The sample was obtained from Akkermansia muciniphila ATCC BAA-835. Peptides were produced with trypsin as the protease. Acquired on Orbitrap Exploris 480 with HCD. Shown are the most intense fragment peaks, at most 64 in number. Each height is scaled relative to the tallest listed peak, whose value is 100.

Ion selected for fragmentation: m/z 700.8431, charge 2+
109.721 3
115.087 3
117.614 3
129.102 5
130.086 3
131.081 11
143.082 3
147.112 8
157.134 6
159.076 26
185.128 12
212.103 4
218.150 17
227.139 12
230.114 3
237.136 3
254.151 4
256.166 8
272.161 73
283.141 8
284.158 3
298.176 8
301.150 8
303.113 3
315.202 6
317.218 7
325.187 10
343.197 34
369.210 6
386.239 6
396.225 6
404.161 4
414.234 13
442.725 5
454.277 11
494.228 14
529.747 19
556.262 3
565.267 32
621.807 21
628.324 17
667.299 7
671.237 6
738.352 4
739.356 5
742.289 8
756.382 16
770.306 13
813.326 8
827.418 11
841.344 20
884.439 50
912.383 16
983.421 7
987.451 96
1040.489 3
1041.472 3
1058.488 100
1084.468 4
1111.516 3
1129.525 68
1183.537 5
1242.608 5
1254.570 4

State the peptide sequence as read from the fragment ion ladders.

The precursor sits at m/z 700.8431 with charge 2+, so the neutral mass is 1399.672 Da.

y series read C-terminus first; origin at water plus a proton (19.018):
y1 147.112: +128.094 = K
y2 218.150: +71.038 = A
y3 317.218: +99.068 = V
y4 454.277: +137.059 = H
y(n) 628.324: +174.047 = possibly A + C, or S + S
y(n) 756.382: +128.058 = Q
y(n) 827.418: +71.036 = A
y(n) 884.439: +57.021 = G
y(n) 987.451: +103.012 = C
y(n) 1058.488: +71.037 = A
y(n) 1129.525: +71.037 = A
y(n) 1242.608: +113.083 = L/I
Last y -> MH+ (whole peptide): 158.07 = possibly A + S, or G + T

In the b series, reading runs from the N-terminus and begins at a proton (1.007):
b2 159.076: +158.069 = possibly A + S, or G + T
b3 272.161: +113.085 = L/I
b4 343.197: +71.036 = A
b5 414.234: +71.037 = A
b(n) 1084.468: +670.234 = an unread stretch
b(n) 1183.537: +99.069 = V
b(n) 1254.570: +71.033 = A
Subtracting water and the last b ion from MH+: 128.10 = K

These singly charged ions give only part of the sequence: [158.069]LAACGAQ[174.047]HVAK. L stands for leucine or isoleucine, which have the same mass.

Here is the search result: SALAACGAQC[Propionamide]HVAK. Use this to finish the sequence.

158.069 = SA (calculated 158.069)
174.047 = C[Propionamide] (calculated 174.046)
Whole peptide: calculated 1399.670 Da, measured 1399.672.

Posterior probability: 0.90
Annotated peaks: 115.087 -> internal AA-CO; 129.102 -> y1-H2O; 130.086 -> y1-NH3; 131.081 -> a2; 143.082 -> internal AA; 147.112 -> y1; 157.134 -> internal AL-CO; 159.076 -> b2; 185.128 -> internal AL; 218.150 -> y2; 237.136 -> internal HV; 254.151 -> b3-H2O; 256.166 -> internal ALA; 272.161 -> b3; 303.113 -> internal QC[Propionamide]; 315.202 -> a4; 317.218 -> y3; 325.187 -> b4-H2O; 343.197 -> b4; 386.239 -> a5; 396.225 -> b5-H2O; 414.234 -> b5; 442.725 -> y8²⁺; 454.277 -> y4; 494.228 -> y9²⁺; 529.747 -> y10²⁺; 565.267 -> y11²⁺; 621.807 -> y12²⁺; 628.324 -> y5; 739.356 -> y6-NH3; 756.382 -> y6; 827.418 -> y7; 884.439 -> y8; 987.451 -> y9; 1058.488 -> y10; 1084.468 -> b11; 1129.525 -> y11; 1183.537 -> b12; 1242.608 -> y12; 1254.570 -> b13